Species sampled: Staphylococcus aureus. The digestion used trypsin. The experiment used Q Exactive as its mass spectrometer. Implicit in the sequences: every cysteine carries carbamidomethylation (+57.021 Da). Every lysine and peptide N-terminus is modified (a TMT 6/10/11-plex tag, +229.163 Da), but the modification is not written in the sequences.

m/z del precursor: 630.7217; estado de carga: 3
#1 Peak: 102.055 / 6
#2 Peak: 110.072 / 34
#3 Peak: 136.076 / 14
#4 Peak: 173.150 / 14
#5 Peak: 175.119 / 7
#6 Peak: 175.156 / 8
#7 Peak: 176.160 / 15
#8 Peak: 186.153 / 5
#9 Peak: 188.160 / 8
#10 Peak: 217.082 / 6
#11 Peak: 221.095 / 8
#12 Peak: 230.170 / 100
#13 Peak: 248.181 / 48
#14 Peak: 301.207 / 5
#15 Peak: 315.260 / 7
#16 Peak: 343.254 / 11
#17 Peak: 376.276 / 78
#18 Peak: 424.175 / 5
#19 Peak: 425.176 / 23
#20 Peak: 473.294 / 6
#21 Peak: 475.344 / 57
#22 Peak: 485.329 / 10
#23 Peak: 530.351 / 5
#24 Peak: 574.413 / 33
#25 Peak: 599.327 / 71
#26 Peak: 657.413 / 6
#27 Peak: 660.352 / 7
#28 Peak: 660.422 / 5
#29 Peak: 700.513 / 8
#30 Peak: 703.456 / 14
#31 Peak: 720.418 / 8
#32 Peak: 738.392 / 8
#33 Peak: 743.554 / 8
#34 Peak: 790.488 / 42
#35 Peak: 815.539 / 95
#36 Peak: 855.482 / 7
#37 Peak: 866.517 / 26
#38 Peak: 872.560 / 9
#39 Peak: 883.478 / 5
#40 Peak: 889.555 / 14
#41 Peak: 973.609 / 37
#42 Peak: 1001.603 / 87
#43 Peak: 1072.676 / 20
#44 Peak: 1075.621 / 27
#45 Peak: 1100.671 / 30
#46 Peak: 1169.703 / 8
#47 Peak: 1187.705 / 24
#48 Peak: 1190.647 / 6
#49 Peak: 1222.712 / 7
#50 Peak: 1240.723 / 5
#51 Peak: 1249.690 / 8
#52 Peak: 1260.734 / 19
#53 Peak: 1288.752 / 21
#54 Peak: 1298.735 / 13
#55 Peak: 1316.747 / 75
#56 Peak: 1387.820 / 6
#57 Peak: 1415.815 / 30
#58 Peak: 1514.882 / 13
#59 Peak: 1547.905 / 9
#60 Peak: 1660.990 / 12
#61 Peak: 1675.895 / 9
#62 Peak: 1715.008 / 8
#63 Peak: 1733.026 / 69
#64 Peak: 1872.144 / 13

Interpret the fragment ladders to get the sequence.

Precursor m/z 630.7217 at 3+ works out to 1889.143 Da neutral mass.

Here is the y series, read from the C-terminus and starting from water plus a proton (19.018):
y1 376.276: +357.258 = K(+229.16)
y2 475.344: +99.068 = V
y3 574.413: +99.069 = V
y4 703.456: +129.043 = E
y5 790.488: +87.032 = S
y6 889.555: +99.067 = V
y? 1075.621: +186.066 = a gap that fits W, or A + D, or E + G (order open)
y? 1190.647: +115.026 = D
y? 1547.905: +357.258 = K(+229.16)
MH+ minus the last y ion: 342.25 = L/I with the terminal +229.16

The b series is read from the N-terminus and starts from a proton (1.007):
b1 343.254: +342.247 = L/I with the terminal +229.16
b2 700.513: +357.259 = K(+229.16)
b3 815.539: +115.026 = D
b4 872.560: +57.021 = G
b5 1001.603: +129.043 = E
b6 1100.671: +99.068 = V
b7 1187.705: +87.034 = S
b8 1316.747: +129.042 = E
b9 1415.815: +99.068 = V
b10 1514.882: +99.067 = V
Taking water and the last b ion from MH+ leaves 357.26 = K(+229.16)

Assigned peptide LKDGEVSEVVK, theoretical mass 1889.144 Da. The ladders do not distinguish L from I.

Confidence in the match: firm
Fragment assignments: 102.055 immonium E, 217.082 int. SE, 230.170 tag ion, 315.260 a1, 343.254 b1, 376.276 y1, 473.294 int. KD, 475.344 y2, 574.413 y3, 700.513 b2, 703.456 y4, 790.488 y5, 815.539 b3, 872.560 b4, 889.555 y6, 973.609 a5, 1001.603 b5, 1072.676 a6, 1075.621 y8, 1100.671 b6, 1169.703 b7-H2O, 1187.705 b7, 1190.647 y9, 1288.752 a8, 1298.735 b8-H2O, 1316.747 b8, 1387.820 a9, 1415.815 b9, 1514.882 b10, 1547.905 y10